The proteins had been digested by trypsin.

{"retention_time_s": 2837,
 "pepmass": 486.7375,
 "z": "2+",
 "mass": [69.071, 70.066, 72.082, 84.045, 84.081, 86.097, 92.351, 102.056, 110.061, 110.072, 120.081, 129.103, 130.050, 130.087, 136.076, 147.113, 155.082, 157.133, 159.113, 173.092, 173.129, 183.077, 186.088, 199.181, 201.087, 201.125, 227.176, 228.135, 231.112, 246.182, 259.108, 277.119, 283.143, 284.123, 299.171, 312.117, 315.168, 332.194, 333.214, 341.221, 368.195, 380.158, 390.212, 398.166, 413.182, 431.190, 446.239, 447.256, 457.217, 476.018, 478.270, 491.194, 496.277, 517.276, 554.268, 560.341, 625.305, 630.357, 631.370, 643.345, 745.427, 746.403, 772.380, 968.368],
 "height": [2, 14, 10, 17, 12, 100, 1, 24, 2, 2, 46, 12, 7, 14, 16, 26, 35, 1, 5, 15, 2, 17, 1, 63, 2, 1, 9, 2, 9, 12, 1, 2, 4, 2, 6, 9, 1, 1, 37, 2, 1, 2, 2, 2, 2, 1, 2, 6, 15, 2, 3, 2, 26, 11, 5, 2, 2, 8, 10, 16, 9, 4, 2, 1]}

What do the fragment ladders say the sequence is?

Precursor m/z 486.7375 at 2+ works out to 971.460 Da neutral mass.

y series | from C-terminus | start H2O + H+ (19.018):
y1 147.113: +128.095 = K
y2 246.182: +99.069 = V
y3 333.214: +87.032 = S
y4 496.277: +163.063 = Y
y5 643.345: +147.068 = F
y6 772.380: +129.035 = E
What is left from the last y ion to MH+: 200.09 = maybe A + E; order not shown

Result: <200.09>EFYSVK, incomplete where a mass is shown.

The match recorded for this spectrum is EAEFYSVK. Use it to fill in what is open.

EA accounts for the 200.09 gap (calc. 200.080).
Total: 971.460 Da calculated, 971.460 Da from the precursor.

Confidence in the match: 99%
Marked peaks:
72.082 V immonium
84.045 E-H2O immonium
84.081 K-NH3 immonium
102.056 a1+
120.081 F immonium
129.103 y1-H2O+
130.087 y1-NH3+
136.076 Y immonium
147.113 y1+
173.092 a2+
183.077 b2-H2O+
201.087 b2+
246.182 y2+
259.108 int EF-H2O
277.119 int EF
312.117 b3-H2O+
333.214 y3+
478.270 y4-H2O+
496.277 y4+
643.345 y5+
772.380 y6+
Probably co-isolated: RQGDPASLIANNAK (3+), giving y3+ 332.194, y4+ 446.239, b4+ 457.217, y5+ 517.276, b5+ 554.268, b6+ 625.305, y6+ 630.357